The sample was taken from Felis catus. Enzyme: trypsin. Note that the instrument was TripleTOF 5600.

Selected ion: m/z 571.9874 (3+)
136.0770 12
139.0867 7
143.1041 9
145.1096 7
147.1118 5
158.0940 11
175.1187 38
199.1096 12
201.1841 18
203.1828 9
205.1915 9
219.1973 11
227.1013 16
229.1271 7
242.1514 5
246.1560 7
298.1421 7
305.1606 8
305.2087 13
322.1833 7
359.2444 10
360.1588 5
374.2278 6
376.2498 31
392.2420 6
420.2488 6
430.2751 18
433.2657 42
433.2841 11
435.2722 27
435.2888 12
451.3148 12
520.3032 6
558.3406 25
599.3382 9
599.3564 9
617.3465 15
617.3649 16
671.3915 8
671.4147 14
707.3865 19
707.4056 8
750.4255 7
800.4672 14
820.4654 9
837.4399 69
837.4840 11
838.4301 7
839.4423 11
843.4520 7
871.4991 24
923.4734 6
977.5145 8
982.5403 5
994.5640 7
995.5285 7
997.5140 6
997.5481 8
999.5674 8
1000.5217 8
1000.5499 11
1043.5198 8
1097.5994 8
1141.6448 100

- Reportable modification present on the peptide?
  Yes, this peptide has an iTRAQ 8-plex tag on the N-terminus.

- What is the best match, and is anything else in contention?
  [+304.2054]-AGPSPEAELQALAR, 90%

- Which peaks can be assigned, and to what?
  433.2657,b2
175.1187,y1
376.2498,b1
558.3406,y5
871.4991,y8
430.2751,y4
617.3649,b4
800.4672,y7
671.4147,y6
1000.5499,y9
158.0940,y1-NH3
359.2444,y3
599.3382,b4-H2O
1097.5994,y10
1043.5198,b8
246.1560,y2
843.4520,b6
298.1421,int PEA
229.1271,y2-NH3
982.5403,y9-H2O

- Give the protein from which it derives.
  Ribosome biogenesis regulatory protein (RRS1, A0ABI7WCK7), residues 53 to 66.

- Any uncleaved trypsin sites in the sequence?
  Missed cleavages: none.

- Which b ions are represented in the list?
  b1, b2, b4, b6 and b8.